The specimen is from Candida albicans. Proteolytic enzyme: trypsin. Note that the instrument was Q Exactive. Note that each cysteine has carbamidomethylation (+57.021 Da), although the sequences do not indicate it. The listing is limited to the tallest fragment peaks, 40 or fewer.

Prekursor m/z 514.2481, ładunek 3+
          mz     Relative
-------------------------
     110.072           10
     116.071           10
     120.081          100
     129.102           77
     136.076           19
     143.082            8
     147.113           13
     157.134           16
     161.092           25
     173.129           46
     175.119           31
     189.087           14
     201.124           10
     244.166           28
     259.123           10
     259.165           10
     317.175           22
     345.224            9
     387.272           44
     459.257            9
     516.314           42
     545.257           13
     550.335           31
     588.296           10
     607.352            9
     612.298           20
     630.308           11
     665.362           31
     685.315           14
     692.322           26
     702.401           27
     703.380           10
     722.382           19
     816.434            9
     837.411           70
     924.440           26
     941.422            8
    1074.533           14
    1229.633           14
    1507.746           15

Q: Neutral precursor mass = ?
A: Mass (neutral) 1539.722 Da, computed as (m/z − 1.00728) × 3.

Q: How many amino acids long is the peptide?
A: 13 residues in total.

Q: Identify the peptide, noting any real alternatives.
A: KSEAEFFNESQPK
Confidence: confident, 99%
Other contenders: none close

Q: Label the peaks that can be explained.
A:
imm. F	120.081
y1-H2O	129.102
y2	244.166
b6	692.322
y6-NH3	685.315
y1	147.113
b5	545.257
y5	588.296
y4	459.257

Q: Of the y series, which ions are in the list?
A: y1, y2, y4 and y5.

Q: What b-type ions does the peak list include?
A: b5 and b6.